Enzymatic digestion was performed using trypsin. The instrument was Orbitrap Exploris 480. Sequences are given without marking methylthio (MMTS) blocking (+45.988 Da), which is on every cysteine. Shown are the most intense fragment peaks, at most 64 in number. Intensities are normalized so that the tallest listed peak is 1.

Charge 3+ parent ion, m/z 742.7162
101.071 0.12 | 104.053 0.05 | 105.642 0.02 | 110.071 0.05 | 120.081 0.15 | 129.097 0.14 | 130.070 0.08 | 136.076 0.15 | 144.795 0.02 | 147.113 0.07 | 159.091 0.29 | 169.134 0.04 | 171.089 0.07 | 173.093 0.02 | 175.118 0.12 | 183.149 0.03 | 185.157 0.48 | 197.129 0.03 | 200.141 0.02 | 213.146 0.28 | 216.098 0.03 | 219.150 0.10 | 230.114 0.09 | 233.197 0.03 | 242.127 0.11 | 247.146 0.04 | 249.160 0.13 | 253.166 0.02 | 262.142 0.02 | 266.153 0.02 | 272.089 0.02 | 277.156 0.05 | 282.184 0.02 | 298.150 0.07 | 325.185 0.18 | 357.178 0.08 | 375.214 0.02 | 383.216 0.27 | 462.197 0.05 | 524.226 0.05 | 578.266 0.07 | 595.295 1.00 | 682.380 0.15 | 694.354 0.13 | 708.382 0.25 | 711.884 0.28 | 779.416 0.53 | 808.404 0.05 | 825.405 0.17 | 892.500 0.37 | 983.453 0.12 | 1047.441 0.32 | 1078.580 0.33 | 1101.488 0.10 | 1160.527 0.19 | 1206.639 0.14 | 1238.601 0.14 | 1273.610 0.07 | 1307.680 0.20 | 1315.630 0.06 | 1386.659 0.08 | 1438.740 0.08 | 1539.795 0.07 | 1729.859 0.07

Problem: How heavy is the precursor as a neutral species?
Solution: The m/z less the proton mass (1.00728), all multiplied by 3, is 2225.127 Da.

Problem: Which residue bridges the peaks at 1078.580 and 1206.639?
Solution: A gap of 128.059 fits glutamine (Q), residue mass 128.059.

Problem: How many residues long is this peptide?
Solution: 20 amino acid residues.

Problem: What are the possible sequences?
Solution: VLSTASQTMTQWLAIPDHAR
Reliability: near certain, 99%

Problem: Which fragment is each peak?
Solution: y1+ = 175.118, y3+ = 383.216, y5+ = 595.295, y5++ = 298.150, y6+ = 708.382, y7+ = 779.416, y8+ = 892.500, y9+ = 1078.580, y10+ = 1206.639, y11+ = 1307.680, y12+ = 1438.740, y13+ = 1539.795, y5-NH3+ = 578.266, y14-H2O++ = 825.405, b3-H2O+ = 282.184, int. TA = 173.093, int. SQ = 216.098, int. QT = 230.114, Imm-Q = 101.071, Imm-M = 104.053, Imm-H = 110.071, Imm-W = 159.091

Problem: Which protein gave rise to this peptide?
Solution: Enoyl-CoA delta isomerase 1, mitochondrial (EOD39_0220, A0A444UBA8, Acipenser ruthenus), residues 231 to 250; the same sequence is also encoded elsewhere (other genes: 1).

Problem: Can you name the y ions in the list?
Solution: y1, y3, y5, y6, y7, y8, y9, y10, y11, y12 and y13.

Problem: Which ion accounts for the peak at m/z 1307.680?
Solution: That's y11+ at m/z 1307.680, in other words the last 11 residues (TQWLAIPDHAR), charge 1+.

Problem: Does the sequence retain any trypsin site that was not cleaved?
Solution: Count: 0.